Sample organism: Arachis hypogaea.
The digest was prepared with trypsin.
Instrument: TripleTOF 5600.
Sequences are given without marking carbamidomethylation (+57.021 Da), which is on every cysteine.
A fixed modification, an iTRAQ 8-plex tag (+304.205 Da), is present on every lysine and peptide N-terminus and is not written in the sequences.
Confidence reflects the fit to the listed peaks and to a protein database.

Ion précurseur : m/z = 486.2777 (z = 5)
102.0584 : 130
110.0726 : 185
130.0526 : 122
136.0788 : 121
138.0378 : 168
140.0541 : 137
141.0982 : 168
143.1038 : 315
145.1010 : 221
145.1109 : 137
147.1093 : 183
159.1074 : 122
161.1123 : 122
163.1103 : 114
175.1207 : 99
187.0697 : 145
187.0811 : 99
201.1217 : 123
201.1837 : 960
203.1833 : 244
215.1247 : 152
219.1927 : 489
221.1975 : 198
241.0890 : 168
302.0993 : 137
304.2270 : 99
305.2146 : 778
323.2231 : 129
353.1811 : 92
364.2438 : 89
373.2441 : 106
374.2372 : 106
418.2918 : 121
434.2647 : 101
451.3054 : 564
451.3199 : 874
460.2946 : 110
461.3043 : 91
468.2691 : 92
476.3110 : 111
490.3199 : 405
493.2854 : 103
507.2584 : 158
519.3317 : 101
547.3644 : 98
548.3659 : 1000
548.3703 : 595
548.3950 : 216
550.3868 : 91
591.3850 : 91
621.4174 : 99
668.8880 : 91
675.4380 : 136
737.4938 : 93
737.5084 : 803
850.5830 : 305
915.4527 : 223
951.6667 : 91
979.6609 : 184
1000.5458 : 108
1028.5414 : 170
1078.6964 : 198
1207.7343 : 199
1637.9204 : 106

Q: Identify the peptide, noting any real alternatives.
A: {"KIEVEEEDGELPK": "99%"}

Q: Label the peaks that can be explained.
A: 451.3199 is y1, 737.5084 is b1, 548.3703 is y2, 490.3199 is b3 2+, 850.5830 is b2, 1207.7343 is b5, 1078.6964 is b4, 668.8880 is b6 2+